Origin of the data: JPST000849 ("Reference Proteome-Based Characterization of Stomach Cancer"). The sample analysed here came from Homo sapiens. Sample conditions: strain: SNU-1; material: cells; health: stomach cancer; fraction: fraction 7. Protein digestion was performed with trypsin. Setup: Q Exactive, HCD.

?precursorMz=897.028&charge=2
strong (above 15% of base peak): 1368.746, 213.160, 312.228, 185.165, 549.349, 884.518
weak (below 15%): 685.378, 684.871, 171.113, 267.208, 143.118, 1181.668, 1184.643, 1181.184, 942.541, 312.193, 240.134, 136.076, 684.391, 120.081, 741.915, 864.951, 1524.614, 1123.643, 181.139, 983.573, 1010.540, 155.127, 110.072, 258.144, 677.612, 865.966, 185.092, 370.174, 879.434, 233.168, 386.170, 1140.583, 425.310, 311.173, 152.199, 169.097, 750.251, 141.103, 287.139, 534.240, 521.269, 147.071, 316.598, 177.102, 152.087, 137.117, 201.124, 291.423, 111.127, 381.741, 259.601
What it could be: {"VLVIPSSNVSITTSTIR[Label:13C(6)]": 0.99}
Calculated monoisotopic mass: 1792.0401 Da | Bond coverage: 8 of 16 | From protein: Protein FAM8A1 (FAM8A1, Q9UBU6) | Order not shown by the fragments: V1-L2, P5-S6, S7-N8, S10-I11, T12-I16
Identified fragments: y1 at 181.139, y6 at 684.391, y8 at 884.518, y9 at 983.573, y11 at 1184.643, y13 at 1368.746, y13^2 at 684.871, b2 at 213.160, b3 at 312.228, b4 at 425.310, a2 at 185.165, internal-PS at 185.092, internal-SI at 201.124, y13^2 iso1 at 685.378